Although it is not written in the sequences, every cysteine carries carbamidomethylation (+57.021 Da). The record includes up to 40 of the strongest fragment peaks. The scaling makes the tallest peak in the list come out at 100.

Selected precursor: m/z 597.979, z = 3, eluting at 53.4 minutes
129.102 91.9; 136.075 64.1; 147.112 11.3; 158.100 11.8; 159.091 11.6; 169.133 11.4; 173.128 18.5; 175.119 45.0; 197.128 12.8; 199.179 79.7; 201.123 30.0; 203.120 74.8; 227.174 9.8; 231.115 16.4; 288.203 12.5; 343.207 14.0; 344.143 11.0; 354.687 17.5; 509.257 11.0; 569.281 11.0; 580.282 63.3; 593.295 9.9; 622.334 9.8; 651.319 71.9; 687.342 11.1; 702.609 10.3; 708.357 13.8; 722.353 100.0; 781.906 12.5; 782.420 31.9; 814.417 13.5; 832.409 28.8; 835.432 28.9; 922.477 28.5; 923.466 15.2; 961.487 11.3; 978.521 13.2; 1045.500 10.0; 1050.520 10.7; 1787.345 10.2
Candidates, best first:
1) MVPVSVQQSLAAYNQR picked at isotope +1, 0.90
Molecular formula: C77H127N23O24S
Theoretical neutral mass: 1789.9145 Da
Intensity explained: 54%
Organism: Homo sapiens
Residues the ladder does not order: M1-V2, P3-Q7, Y13-Q15
Labelled peaks: y6 722.353, a2 203.120, y5 651.319, Y immonium 136.075, y4 580.282, y1 175.119, internal SL 201.123, y7 835.432, y8 922.477, internal SL-CO 173.128, b2 231.115, internal VP 197.128, internal VP-CO 169.133, y9 1050.520

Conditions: Species of origin: Homo sapiens. Sample details: material: urine; method: MStern blot, Q Exactive, 75 min gradient, DDA. Peptides were generated by digestion with trypsin. Fragmentation used: HCD.